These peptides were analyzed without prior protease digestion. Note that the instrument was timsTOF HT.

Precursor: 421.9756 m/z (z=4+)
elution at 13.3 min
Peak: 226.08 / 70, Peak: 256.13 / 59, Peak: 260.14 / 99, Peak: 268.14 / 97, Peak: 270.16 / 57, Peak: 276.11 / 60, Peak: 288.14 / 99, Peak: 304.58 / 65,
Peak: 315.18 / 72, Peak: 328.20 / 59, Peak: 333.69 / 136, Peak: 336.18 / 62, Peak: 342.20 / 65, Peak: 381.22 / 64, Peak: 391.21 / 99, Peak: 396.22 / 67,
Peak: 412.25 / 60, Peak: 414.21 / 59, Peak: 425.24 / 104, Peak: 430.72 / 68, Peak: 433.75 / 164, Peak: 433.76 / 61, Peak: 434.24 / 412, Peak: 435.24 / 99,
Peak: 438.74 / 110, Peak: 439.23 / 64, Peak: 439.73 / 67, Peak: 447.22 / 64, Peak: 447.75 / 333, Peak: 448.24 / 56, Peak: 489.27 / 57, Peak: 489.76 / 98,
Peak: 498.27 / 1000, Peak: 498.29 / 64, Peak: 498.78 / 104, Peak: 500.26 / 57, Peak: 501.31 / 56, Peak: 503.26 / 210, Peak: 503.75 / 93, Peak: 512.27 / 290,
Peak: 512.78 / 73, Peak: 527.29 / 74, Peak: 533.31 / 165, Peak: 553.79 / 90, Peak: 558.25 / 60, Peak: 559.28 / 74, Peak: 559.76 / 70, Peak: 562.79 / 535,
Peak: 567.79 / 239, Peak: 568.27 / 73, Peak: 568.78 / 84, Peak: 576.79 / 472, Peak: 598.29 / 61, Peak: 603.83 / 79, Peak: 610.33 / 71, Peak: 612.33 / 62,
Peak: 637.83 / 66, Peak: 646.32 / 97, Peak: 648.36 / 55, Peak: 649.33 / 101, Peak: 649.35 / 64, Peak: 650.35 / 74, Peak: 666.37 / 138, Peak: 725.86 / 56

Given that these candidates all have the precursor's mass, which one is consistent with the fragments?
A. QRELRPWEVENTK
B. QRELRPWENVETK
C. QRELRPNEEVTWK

Best fit: C

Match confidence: 99%
Fragment assignments: 576.79 b9++; 434.24 y3; 447.75 b7++; 512.27 b8++; 567.79 b9-H2O++; 503.26 b8-H2O++; 533.31 y4; 666.37 b5-NH3; 333.69 b5-NH3++; 438.74 b7-H2O++; 268.14 b2-NH3; 503.75 b8-NH3++; 568.78 b9-NH3++ isotope; 527.29 b4; 568.27 b9-NH3++; 315.18 y2-H2O; 439.73 b7-NH3++ isotope; 342.20 b5++; 439.23 b7-NH3++; 414.21 b3